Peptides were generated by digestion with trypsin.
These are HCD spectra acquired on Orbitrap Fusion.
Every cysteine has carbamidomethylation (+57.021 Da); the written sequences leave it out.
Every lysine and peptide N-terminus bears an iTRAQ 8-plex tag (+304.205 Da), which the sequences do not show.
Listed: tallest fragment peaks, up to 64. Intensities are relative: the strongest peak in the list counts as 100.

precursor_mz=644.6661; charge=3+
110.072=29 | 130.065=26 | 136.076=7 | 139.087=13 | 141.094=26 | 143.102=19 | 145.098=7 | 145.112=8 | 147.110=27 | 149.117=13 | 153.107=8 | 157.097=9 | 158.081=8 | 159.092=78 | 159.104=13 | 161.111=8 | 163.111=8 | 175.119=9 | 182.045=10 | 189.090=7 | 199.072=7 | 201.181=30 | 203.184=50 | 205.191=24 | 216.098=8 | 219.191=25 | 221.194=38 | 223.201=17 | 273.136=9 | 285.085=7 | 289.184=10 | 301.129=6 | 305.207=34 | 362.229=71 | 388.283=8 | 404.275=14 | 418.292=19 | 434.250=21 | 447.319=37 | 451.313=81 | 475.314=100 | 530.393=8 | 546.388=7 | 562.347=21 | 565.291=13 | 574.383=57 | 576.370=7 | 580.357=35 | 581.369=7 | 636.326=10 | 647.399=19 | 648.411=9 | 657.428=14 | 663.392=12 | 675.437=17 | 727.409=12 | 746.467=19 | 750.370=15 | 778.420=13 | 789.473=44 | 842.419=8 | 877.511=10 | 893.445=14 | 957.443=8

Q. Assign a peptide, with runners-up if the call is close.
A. GIVTNWDDM(ox)EK
Probability correct: 0.99

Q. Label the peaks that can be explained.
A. b2 = 475.314, y1 = 451.313, immonium W = 159.092, b1 = 362.229, b3 = 574.383, b5 = 789.473, a2 = 447.319, y2 = 580.357, y2-H2O = 562.347, b4 = 675.437, b4-H2O = 657.428, y5-CH4SO = 893.445, y4-CH4SO = 778.420, y3-CH4SO = 663.392, y5 = 957.443, int TN = 216.098, y4 = 842.419, a3 = 546.388, int NW = 301.129